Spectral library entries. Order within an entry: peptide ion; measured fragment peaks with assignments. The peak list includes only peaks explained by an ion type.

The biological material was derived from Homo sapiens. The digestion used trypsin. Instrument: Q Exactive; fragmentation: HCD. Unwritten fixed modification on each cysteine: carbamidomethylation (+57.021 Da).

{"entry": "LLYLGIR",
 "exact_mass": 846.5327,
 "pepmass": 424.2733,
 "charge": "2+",
 "ms2": {"86.097": [100, "imm L/I"],"199.180": [14, "a2"],"621.370": [11, "y5"],"175.119": [9, "y1"],"136.075": [7, "imm Y"],"227.175": [4, "b2"],"458.308": [4, "y4"],"345.224": [3, "y3"],"158.093": [2, "y1-NH3"],"734.456": [2, "y6"]}}
Conf.: 0.99

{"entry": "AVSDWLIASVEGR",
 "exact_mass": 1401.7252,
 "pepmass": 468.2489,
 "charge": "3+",
 "ms2": {"618.320": [100, "y6"],"143.118": [91, "a2"],"159.091": [89, "imm W"],"547.283": [61, "y5"],"175.118": [54, "y1"],"731.401": [50, "y7"],"232.140": [41, "y2"],"171.113": [39, "b2"],"361.182": [37, "y3"],"389.144": [27, "internal-SDW"],"460.250": [26, "y4"],"159.113": [25, "internal-VS-CO"],"199.180": [13, "internal-LI-CO"],"158.092": [12, "y1-NH3"],"201.123": [12, "internal-VE-CO"],"240.134": [11, "b3-H2O"],"102.055": [11, "imm E"],"227.176": [9, "internal-LI"],"229.120": [8, "internal-VE"],"215.114": [8, "y2-NH3"],"187.106": [8, "internal-VS"],"258.145": [8, "b3"]}}
Conf.: 0.99